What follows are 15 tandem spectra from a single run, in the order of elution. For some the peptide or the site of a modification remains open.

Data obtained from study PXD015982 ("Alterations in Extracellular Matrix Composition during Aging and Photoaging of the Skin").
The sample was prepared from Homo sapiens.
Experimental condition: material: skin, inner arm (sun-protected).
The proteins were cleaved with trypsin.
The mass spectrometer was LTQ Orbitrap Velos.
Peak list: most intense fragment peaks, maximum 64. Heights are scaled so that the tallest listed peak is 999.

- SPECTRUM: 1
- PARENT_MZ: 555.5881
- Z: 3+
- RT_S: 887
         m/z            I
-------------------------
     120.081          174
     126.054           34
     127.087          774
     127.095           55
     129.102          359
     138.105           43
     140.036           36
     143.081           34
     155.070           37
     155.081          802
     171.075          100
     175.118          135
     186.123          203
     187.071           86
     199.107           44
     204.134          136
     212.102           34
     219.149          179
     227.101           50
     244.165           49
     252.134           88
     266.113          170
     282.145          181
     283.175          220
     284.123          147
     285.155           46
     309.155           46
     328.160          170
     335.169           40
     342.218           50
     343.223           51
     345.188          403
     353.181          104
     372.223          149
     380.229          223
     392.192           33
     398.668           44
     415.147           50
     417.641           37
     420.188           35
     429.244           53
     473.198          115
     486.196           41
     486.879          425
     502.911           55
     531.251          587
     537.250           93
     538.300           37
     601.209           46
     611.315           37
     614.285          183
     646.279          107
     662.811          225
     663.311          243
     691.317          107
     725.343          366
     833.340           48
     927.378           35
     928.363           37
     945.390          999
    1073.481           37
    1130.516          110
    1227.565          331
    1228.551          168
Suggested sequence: GPEGPPGKP[+15.9949]GEDGEP[+15.9949]GR 70%
Labelled peaks: 175.118 = y1, 345.188 = y3, 531.251 = y5, 646.279 = y6, 945.390 = y9, 473.198 = y9²⁺, 1073.481 = y10, 537.250 = y10²⁺, 1130.516 = y11, 1227.565 = y12, 614.285 = y12²⁺, 662.811 = y13²⁺, 691.317 = y14²⁺, 155.081 = b2, 284.123 = b3, 328.160 = y3-NH3, 927.378 = y9-H2O, 928.363 = y9-NH3, 266.113 = b3-H2O, 420.188 = b5-H2O, 127.087 = a2, 143.081 = int P[+15.9949]G-CO, 171.075 = int P[+15.9949]G, 186.123 = int GK, 187.071 = int EG, 199.107 = int PE-CO, 227.101 = int PE, 252.134 = int GPP, 283.175 = int PGK, 309.155 = int GPPG, 380.229 = int PPGK, 415.147 = int P[+15.9949]GED, 601.209 = int P[+15.9949]GEDGE, 663.311 = y13²⁺+i

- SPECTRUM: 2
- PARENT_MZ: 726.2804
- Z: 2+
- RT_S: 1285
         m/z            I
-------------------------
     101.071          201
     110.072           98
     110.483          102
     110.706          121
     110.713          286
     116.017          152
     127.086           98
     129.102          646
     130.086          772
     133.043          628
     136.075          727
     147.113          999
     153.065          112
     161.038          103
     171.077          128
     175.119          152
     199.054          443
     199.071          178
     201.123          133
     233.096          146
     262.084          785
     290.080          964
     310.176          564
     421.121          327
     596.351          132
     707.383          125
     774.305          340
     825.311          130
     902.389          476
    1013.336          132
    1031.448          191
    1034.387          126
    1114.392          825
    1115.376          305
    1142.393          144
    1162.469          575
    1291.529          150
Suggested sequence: C[+57.0215]EMEAQNQEYK and a sodium ion in place of a proton (+21.982 Da), position not fixed by the fragments 90%
Labelled peaks: 147.113 = y1, 310.176 = y2, 902.389 = y7, 1031.448 = y8, 1162.469 = y9, 1291.529 = y10, 290.080 = b2, 421.121 = b3, 1142.393 = b9, 129.102 = y1-H2O, 130.086 = y1-NH3, 133.043 = a1, 262.084 = a2, 1114.392 = a9, 101.071 = Imm-Q, 136.075 = Imm-Y

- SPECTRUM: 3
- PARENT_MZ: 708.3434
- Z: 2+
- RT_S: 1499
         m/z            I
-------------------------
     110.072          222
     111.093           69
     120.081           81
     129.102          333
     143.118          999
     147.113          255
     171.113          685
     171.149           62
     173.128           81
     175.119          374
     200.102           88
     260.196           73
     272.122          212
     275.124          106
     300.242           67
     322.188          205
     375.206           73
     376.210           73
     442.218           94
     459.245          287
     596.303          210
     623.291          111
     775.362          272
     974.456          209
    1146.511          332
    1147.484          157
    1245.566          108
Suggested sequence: AVVGDAQYH[+15.9949]HFR 35%
Labelled peaks: 175.119 = y1, 322.188 = y2, 459.245 = y3, 775.362 = y5, 974.456 = y7, 1146.511 = y9, 1245.566 = y10, 623.291 = y10²⁺, 171.113 = b2, 442.218 = y3-NH3, 143.118 = a2, 200.102 = int AQ, 272.122 = int VGD, 110.072 = Imm-H, 120.081 = Imm-F

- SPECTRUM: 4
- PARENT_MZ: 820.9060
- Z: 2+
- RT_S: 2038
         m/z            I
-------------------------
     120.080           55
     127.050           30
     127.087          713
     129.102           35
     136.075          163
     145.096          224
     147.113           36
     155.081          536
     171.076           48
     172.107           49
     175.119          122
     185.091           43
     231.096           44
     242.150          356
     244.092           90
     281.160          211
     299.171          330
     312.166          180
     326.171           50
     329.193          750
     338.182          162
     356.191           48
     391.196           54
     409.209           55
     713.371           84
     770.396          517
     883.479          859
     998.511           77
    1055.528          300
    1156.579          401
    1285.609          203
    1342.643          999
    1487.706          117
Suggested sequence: GP[+15.9949]KGETGDLGPMGVPGR 70%
Labelled peaks: 175.119 = y1, 329.193 = y3, 713.371 = y7, 770.396 = y8, 883.479 = y9, 998.511 = y10, 1055.528 = y11, 1156.579 = y12, 1285.609 = y13, 1342.643 = y14, 171.076 = b2, 299.171 = b3, 356.191 = b4, 312.166 = y3-NH3, 281.160 = b3-H2O, 338.182 = b4-H2O, 127.087 = int GP-CO, 155.081 = int GP, 231.096 = int ET, 242.150 = int P[+15.9949]K

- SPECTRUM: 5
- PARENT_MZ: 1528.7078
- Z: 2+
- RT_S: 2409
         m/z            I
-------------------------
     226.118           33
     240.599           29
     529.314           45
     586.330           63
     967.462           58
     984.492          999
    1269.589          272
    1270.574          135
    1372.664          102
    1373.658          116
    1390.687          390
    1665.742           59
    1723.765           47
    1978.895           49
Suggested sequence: GPQGLQGQQGGAGPTGPP[+15.9949]GEP[+15.9949]GDP[+15.9949]GPMGPIGSR 30%
Labelled peaks: 529.314 = y5, 586.330 = y6, 984.492 = y10, 1269.589 = y13, 1665.742 = y17, 967.462 = y10-NH3, 1373.658 = b16-H2O, 226.118 = int PQ

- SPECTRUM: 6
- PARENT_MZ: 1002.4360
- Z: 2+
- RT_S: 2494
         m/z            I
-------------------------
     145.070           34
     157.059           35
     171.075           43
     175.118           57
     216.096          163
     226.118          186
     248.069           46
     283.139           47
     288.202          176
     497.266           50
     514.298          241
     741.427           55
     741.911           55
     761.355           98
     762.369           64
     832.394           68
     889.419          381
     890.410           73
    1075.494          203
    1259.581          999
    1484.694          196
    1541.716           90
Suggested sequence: SQSC[+57.0215]GPQPSWGASC[+57.0215]PELR 99%
Modifications: carbamidomethylation on C4 and carbamidomethylation on C14
Calculated mass: 2002.8625 Da
Labelled peaks: 175.118 = y1, 288.202 = y2, 514.298 = y4, 761.355 = y6, 832.394 = y7, 889.419 = y8, 1075.494 = y9, 1259.581 = y11, 1484.694 = y13, 1541.716 = y14, 216.096 = b2, 497.266 = y4-NH3, 226.118 = int PQ, 248.069 = int SC[+57.0215], 283.139 = int GPQ

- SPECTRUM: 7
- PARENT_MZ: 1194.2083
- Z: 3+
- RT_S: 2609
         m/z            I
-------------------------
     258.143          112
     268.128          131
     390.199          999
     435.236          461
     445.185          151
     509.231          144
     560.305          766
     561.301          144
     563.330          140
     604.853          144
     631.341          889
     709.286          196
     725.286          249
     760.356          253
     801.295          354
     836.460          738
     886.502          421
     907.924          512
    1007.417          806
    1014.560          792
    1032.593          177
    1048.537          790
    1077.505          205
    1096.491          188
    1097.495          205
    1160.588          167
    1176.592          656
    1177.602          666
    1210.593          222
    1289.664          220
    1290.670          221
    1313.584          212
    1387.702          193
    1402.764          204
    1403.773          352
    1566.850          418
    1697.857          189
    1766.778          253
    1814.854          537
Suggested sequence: GSEGSP[+15.9949]GHPGQP[+15.9949]GPP[+15.9949]GPPGAP[+15.9949]GPC[+57.0215]C[+57.0215]GGVGAAAIAGIGGEK 15%; else GSEGSP[+15.9949]GHPGQPGPP[+15.9949]GPP[+15.9949]GAP[+15.9949]GPC[+57.0215]C[+57.0215]GGVGAAAIAGIGGEK 15%
These differ only in where the modification sits.
Labelled peaks (top candidate): 390.199 = y4, 560.305 = y6, 631.341 = y7, 886.502 = y10, 1014.560 = y12, 1387.702 = y16, 1814.854 = y20, 907.924 = y20²⁺, 725.286 = b8, 1007.417 = b11, 1766.778 = b20, 258.143 = y2-H2O, 435.236 = y10-NH3²⁺, 268.128 = int P[+15.9949]GP

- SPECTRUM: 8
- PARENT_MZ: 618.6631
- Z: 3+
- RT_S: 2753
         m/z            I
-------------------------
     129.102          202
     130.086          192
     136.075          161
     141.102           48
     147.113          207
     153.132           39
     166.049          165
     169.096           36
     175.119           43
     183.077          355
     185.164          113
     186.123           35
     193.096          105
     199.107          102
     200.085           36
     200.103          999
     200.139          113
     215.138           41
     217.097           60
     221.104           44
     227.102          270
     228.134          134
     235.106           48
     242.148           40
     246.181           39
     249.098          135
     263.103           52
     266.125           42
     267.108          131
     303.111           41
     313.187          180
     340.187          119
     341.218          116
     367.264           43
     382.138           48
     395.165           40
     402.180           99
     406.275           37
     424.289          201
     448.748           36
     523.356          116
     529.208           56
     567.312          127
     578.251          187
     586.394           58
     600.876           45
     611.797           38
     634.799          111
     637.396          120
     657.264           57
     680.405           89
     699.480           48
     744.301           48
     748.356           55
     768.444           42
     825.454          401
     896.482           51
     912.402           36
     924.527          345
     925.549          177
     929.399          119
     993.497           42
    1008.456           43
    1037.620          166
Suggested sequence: FDEHQSK[+57.0215]PEILNLVK 75%
Labelled peaks: 147.113 = y1, 246.181 = y2, 586.394 = y5, 699.480 = y6, 263.103 = b2, 529.208 = b4, 657.264 = b5, 744.301 = b6, 929.399 = b7, 578.251 = b9²⁺, 634.799 = b10²⁺, 748.356 = b12²⁺, 129.102 = y1-H2O, 130.086 = y1-NH3, 912.402 = b7-NH3, 1008.456 = b8-H2O, 235.106 = a2

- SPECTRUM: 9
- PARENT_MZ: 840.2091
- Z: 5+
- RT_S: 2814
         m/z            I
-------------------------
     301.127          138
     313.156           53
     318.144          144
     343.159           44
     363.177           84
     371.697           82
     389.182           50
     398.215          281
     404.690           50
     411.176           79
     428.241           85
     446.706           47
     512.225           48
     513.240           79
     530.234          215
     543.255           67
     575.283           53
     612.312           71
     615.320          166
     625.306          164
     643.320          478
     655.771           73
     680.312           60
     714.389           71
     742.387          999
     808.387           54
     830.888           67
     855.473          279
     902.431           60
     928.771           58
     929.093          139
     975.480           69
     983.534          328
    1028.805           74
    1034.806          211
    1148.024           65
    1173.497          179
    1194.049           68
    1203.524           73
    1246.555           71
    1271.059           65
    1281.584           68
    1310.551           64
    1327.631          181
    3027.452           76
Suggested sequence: HYQTLVIQLPGYPQHQTVTTTEITHHGTC[+57.0215]QDVN[+0.9840]HNK 85%
Modifications: carbamidomethylation on C29 and deamidation on N33
Calculated mass: 4196.0134 Da
Labelled peaks: 398.215 = y3, 513.240 = y4, 612.312 = y5, 1173.497 = y10, 1310.551 = y11, 655.771 = y11²⁺, 928.771 = y24³⁺, 301.127 = b2, 530.234 = b4, 643.320 = b5, 742.387 = b6, 371.697 = b6²⁺, 855.473 = b7, 428.241 = b7²⁺, 983.534 = b8, 1271.059 = y22-H2O²⁺, 411.176 = b3-H2O, 512.225 = b4-H2O, 625.306 = b5-H2O, 313.156 = b5-H2O²⁺, 615.320 = a5, 714.389 = a6, 318.144 = int PGY, 343.159 = int QDV, 363.177 = int PQH, 389.182 = int YPQ, 543.255 = int PGYPQ, 680.312 = int PGYPQH

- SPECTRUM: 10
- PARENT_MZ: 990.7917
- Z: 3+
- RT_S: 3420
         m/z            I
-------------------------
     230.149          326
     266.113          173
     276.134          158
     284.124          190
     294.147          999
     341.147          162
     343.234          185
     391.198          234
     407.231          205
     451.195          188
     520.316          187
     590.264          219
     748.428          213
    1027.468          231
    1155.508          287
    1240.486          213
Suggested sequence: GPEGPQGPP[+15.9949]GHQGPP[+15.9949]GPDEC[+57.0215]EILDIIM[+15.9949]K 30%
Labelled peaks: 294.147 = y2, 407.231 = y3, 520.316 = y4, 748.428 = y6, 284.124 = b3, 341.147 = b4, 1027.468 = b11, 1155.508 = b12, 230.149 = y2-CH4SO, 343.234 = y3-CH4SO, 266.113 = b3-H2O, 590.264 = int PP[+15.9949]GHQG

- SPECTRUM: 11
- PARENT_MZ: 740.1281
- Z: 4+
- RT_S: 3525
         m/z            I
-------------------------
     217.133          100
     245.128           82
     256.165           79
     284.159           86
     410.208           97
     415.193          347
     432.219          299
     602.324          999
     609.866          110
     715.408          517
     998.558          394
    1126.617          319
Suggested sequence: GPSGEAGTAGPP[+15.9949]GTP[+15.9949]GPQGLLGAP[+15.9949]GILGLP[+15.9949]GSR 30%
Labelled peaks: 432.219 = y4, 602.324 = y6, 715.408 = y7, 998.558 = y10, 1126.617 = y12, 415.193 = y4-NH3, 284.159 = int P[+15.9949]GI

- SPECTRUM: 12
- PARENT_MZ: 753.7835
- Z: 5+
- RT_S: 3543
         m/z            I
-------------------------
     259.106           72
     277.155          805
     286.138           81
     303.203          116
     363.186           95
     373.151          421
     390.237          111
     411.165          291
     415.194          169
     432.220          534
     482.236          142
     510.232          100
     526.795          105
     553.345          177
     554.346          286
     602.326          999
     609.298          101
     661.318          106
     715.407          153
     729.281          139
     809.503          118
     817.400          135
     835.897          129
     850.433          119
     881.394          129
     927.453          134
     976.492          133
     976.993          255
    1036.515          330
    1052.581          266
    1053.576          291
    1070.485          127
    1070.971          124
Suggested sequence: YLIVVTDGHPLEGYKEPC[+57.0215]GGLEDAVNEAK[+57.0215]HLGVK 35%
Labelled peaks: 303.203 = y3, 553.345 = y5, 809.503 = y7, 1052.581 = y9, 526.795 = y9²⁺, 927.453 = y17²⁺, 277.155 = b2, 390.237 = b3, 1036.515 = b18²⁺, 286.138 = int DAV, 411.165 = int TDGH, 1053.576 = y9+i

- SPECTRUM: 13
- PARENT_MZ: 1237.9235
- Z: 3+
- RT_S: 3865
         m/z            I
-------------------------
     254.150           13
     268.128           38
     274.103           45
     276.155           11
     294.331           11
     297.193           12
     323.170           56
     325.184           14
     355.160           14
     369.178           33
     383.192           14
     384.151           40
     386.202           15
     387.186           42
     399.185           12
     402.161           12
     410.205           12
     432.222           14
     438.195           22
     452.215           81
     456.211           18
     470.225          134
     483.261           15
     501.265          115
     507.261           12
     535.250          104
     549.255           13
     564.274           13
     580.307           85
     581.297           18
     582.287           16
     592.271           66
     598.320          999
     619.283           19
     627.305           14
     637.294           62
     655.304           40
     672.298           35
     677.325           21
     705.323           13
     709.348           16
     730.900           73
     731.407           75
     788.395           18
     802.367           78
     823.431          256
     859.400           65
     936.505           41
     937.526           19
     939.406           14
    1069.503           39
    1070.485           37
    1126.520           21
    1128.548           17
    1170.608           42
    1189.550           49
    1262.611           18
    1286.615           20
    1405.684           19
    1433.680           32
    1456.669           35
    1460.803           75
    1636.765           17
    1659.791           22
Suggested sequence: TGDAGPVGP[+15.9949]P[+15.9949]GPPGPP[+15.9949]GPP[+15.9949]GPPSAGFDFSFLPQPPQEK 15%; else TGDAGPVGPP[+15.9949]GPP[+15.9949]GPP[+15.9949]GP[+15.9949]PGPPSAGFDFSFLPQPPQEK 15%
These differ only in where the modification sits.
Labelled peaks (top candidate): 276.155 = y2, 501.265 = y4, 598.320 = y5, 823.431 = y7, 936.505 = y8, 1170.608 = y10, 1128.548 = y21²⁺, 274.103 = b3, 402.161 = b5, 655.304 = b8, 1189.550 = b14, 1456.669 = b17, 386.202 = y3-H2O, 387.186 = y3-NH3, 483.261 = y4-H2O, 580.307 = y5-H2O, 581.297 = y5-NH3, 709.348 = y6-NH3, 384.151 = b5-H2O, 637.294 = b8-H2O, 627.305 = a8, 254.150 = int GPV, 268.128 = int P[+15.9949]GP, 323.170 = int PQP, 325.184 = int AGPV, 355.160 = int PQE, 383.192 = int VGP[+15.9949]P[+15.9949], 410.205 = int PPSAG, 438.195 = int P[+15.9949]GPP[+15.9949]G, 452.215 = int PPQE, 535.250 = int P[+15.9949]P[+15.9949]GPPG, 677.325 = int PQPPQE

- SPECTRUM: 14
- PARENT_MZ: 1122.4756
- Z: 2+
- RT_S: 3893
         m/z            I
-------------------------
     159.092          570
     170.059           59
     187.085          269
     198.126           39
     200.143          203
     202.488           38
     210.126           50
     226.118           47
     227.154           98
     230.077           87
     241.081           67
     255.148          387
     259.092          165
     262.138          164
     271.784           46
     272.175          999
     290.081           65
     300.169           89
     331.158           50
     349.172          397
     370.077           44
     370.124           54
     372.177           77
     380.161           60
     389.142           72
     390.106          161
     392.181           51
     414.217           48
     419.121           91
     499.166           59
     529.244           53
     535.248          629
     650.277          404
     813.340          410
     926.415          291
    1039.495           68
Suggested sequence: WINDC[+57.0215]EEEELLYDWSDK 99%
Modifications: carbamidomethylation on C5
Calculated mass: 2242.9365 Da
Labelled peaks: 262.138 = y2, 349.172 = y3, 535.248 = y4, 650.277 = y5, 813.340 = y6, 926.415 = y7, 1039.495 = y8, 300.169 = b2, 414.217 = b3, 529.244 = b4, 331.158 = y3-H2O, 272.175 = a2, 230.077 = int ND, 241.081 = int EE-H2O, 259.092 = int EE, 290.081 = int C[+57.0215]E, 372.177 = int EEL, 389.142 = int DWS, 390.106 = int NDC[+57.0215], 392.181 = int LYD, 419.121 = int C[+57.0215]EE, 159.092 = Imm-W

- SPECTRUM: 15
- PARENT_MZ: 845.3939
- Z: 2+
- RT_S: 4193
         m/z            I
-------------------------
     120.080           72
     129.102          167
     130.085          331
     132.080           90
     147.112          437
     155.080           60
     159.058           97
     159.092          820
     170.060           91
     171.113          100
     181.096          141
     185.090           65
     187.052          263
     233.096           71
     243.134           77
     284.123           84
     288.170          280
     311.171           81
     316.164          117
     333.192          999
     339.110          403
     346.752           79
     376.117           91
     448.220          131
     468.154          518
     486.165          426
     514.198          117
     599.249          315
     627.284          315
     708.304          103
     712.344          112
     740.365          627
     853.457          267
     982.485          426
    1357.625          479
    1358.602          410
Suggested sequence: M[+15.9949]GPT[-18.0106]ELLIEMEDWK 40%; else M[+15.9949]GPTE[-18.0106]LLIEMEDWK 20%; else MGP[+15.9949]T[-18.0106]ELLIEMEDWK 20%
These differ only in where the modification sits.
Labelled peaks (top candidate): 147.112 = y1, 333.192 = y2, 448.220 = y3, 708.304 = y5, 514.198 = b5, 627.284 = b6, 740.365 = b7, 853.457 = b8, 982.485 = b9, 1357.625 = b12, 129.102 = y1-H2O, 130.085 = y1-NH3, 316.164 = y2-NH3, 187.052 = b2-H2O, 155.080 = int GP, 181.096 = int PT[-18.0106], 243.134 = int EL, 376.117 = int MED, 159.092 = Imm-W